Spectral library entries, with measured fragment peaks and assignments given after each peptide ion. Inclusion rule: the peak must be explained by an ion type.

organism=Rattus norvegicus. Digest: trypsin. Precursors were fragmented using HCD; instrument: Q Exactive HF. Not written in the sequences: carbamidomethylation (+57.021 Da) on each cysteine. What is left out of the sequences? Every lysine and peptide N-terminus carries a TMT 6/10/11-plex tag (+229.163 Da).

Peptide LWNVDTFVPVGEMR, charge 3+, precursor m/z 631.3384
102.056 33 E immonium
104.053 24 M immonium
120.081 730 F immonium
158.093 21 y1-NH3
169.134 129 internal-VP-CO
175.119 105 y1
197.129 64 internal-VP
199.072 57 internal-DT-H2O
215.103 23 internal-VD
217.082 36 internal-DT
230.171 98 whole tag
289.132 24 y2-NH3
306.160 133 y2
315.260 20 a1
343.255 91 b1
344.676 165 y6++
383.193 49 internal-PVGE
475.198 21 y4-NH3
492.224 149 y4
529.337 56 b2
591.293 100 y5
643.377 307 b3
670.336 32 y6-H2O
671.322 55 y6-NH3
688.346 999 y6
742.450 138 b4
787.417 89 y7
857.472 201 b5
934.485 44 y8
940.509 207 b6-H2O
958.523 239 b6
1035.529 32 y9
1077.597 40 a7
1087.577 52 b7-H2O
1105.589 128 b7
1150.562 26 y10
1204.664 28 b8
Match confidence: 0.99

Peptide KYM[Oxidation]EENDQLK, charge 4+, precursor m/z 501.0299
101.072 72 Q immonium
102.055 61 E immonium
136.076 39 Y immonium
230.171 287 whole tag
244.093 30 internal-EN
294.218 28 b1++
375.752 96 b2++
376.276 999 y1
449.269 143 b3++
489.361 417 y2
513.790 118 b4++
578.308 114 b5++
600.398 80 y3-NH3
635.333 100 b6++
684.335 26 b7-NH3++
692.846 147 b7++
756.879 36 b8++
846.484 64 y5
Match confidence: 0.99